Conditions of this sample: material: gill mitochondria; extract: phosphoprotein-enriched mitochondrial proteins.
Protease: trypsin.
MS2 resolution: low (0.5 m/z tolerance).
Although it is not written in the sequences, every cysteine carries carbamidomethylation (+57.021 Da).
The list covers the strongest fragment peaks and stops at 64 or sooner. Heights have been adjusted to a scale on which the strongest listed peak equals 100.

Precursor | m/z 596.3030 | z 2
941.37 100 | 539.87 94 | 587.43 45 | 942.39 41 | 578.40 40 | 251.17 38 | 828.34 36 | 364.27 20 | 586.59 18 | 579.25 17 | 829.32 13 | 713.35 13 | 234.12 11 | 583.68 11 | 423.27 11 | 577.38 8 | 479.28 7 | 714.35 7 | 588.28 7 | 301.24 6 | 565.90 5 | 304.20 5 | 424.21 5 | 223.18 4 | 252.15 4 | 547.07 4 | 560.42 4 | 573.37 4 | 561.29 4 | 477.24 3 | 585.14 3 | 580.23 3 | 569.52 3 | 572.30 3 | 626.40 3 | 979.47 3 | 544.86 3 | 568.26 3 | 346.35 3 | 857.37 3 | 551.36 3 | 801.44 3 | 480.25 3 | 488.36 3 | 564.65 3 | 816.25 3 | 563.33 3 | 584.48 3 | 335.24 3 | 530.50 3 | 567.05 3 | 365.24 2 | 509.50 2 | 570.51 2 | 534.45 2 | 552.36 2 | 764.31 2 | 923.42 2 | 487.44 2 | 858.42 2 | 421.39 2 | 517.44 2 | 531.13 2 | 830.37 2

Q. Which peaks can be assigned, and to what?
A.
335.24,y3 +STK
626.40,y5 +YQ
713.35,y6 +S
828.34,y7 +D
941.37,y8 +L
539.87,y9++ +H
251.17,b2 +IH
364.27,b3 +L
479.28,b4 +D
857.37,b7 +SYQ
923.42,y8-H2O
234.12,b2-NH3
223.18,a2
587.43,parent-H2O++
365.24,b3 M+1
480.25,b4 M+1
714.35,y6 M+1
829.32,y7 M+1
942.39,y8 M+1

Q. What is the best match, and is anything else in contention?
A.
* IHLDSYQSTK - 99%